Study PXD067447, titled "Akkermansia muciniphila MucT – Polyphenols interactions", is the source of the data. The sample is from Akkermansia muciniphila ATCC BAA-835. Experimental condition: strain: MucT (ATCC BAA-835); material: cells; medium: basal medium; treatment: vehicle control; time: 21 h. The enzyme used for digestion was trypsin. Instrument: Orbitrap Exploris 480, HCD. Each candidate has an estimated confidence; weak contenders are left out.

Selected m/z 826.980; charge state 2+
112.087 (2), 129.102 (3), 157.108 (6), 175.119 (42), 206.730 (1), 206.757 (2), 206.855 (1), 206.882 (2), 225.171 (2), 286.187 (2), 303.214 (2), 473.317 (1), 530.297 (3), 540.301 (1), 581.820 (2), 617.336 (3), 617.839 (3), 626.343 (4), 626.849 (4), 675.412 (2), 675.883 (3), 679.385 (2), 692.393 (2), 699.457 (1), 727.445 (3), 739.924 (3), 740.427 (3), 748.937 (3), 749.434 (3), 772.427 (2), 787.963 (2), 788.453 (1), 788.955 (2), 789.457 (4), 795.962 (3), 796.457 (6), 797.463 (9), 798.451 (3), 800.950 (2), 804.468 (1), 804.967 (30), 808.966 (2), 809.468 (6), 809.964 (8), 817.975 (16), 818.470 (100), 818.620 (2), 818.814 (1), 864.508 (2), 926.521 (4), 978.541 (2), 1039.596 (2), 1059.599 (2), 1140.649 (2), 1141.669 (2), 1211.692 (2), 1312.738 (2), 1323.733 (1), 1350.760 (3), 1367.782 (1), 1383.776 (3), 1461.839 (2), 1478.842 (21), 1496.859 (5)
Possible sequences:
#1 RLATATIHNTTAVKR | near certain, 99%
Formula: C70H125N25O21
Calculated mass: 1651.9482 Da
Backbone bonds with an ion: 14 of 14
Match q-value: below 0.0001
Source protein: Large ribosomal subunit protein bL17 (rplQ, B2UL54)
Protein positions: 64-78
Protein's organism: Akkermansia muciniphila
Order not fixed by the main ion series: none
Peak assignments: 112.087 imm R-NH3, 157.108 y1-H2O, 175.119 y1, 286.187 y2-NH3, 303.214 y2, 473.317 y4, 540.301 b10^2, 581.820 b11-H2O^2, 617.336 b12-H2O^2, 617.839 b12-NH3^2, 626.343 b12^2, 626.849 b12^2 iso1, 675.412 y6, 675.883 b13^2, 692.393 y13^2, 727.445 b7, 739.924 b14^2, 740.427 y14-NH3^2, 748.937 y14^2, 749.434 y14^2 iso1, 772.427 y7-NH3, 789.457 y7, 817.975 precursor-H2O^2, 818.470 precursor-NH3^2, 864.508 b8, 926.521 y8, 978.541 b9, 1039.596 y9, 1140.649 y10, 1211.692 y11, 1312.738 y12, 1350.760 b13, 1383.776 y13, 1461.839 b14-NH3, 1478.842 b14, 1496.859 y14